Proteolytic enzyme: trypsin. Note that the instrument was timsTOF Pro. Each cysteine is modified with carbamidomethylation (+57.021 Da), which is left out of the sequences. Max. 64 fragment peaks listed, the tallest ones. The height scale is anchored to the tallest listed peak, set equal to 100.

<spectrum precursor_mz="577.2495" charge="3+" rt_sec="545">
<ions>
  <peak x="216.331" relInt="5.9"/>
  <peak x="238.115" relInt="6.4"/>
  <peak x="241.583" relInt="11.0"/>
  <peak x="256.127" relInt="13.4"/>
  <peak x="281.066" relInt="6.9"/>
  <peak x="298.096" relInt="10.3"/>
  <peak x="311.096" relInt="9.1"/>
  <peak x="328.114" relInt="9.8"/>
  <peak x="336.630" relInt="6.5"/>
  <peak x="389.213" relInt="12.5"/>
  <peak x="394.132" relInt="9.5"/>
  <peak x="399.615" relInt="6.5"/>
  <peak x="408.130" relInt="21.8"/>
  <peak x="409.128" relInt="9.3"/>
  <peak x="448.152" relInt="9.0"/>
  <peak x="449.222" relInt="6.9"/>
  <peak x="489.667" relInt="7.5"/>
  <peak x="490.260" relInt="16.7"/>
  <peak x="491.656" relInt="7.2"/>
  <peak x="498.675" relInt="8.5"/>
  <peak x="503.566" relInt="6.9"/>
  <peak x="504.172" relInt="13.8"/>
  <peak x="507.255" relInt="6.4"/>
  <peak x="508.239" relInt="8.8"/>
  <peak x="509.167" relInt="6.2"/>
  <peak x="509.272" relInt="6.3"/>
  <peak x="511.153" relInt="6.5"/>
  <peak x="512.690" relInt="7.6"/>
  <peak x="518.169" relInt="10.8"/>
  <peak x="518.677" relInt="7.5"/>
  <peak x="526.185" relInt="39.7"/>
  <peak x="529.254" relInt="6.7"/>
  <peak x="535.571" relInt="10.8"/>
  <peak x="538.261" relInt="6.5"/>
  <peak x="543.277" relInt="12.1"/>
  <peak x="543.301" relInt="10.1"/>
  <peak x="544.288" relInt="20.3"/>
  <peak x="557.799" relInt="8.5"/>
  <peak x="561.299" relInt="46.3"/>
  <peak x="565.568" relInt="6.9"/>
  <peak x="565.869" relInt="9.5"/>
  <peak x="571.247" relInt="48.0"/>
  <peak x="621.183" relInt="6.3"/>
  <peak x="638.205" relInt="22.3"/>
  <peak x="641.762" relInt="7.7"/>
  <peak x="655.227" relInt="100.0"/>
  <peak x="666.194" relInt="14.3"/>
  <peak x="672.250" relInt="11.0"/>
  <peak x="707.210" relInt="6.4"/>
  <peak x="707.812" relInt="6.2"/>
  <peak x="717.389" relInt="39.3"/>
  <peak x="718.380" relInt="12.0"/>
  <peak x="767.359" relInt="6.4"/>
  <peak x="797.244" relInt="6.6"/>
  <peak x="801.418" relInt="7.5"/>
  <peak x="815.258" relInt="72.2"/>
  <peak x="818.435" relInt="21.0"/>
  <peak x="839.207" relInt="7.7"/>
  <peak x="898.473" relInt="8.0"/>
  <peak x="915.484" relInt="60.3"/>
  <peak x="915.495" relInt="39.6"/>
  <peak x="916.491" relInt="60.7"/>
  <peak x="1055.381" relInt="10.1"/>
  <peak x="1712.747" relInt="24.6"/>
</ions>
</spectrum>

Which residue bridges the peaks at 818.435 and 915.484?
Spacing 97.049 -> proline (P), residue mass 97.053.

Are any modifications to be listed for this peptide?
No reportable modification.

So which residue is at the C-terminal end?
K = lysine.

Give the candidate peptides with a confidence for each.
CHNNECPTGVATQNK
Est. probability: 99%
Close rivals: nothing close

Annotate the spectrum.
238.115 -> internal PTG-H2O, 256.127 -> internal PTG, 298.096 -> b(2), 328.114 -> b(5)²⁺, 389.213 -> y(3), 394.132 -> b(3)-H2O, 399.615 -> b(6)-NH3²⁺, 408.130 -> b(6)²⁺, 490.260 -> y(4), 498.675 -> b(8)-NH3²⁺, 526.185 -> b(4), 529.254 -> y(10)-H2O²⁺, 538.261 -> y(10)²⁺, 561.299 -> y(5), 571.247 -> precursor-H2O³⁺, 638.205 -> b(5)-NH3, 655.227 -> b(5), 707.812 -> y(13)-H2O²⁺, 717.389 -> y(7), 797.244 -> b(6)-H2O, 801.418 -> y(8)-NH3, 815.258 -> b(6), 818.435 -> y(8), 898.473 -> y(9)-NH3, 915.484 -> y(9), 916.491 -> y(9) M+1

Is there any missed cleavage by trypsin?
There are none.

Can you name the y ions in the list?
y3, y4, y5, y7, y8, y9 and y10.

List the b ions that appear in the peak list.
b2, b4, b5 and b6.

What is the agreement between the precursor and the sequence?
The calculated m/z is 577.2509, so the error is -2.4 ppm.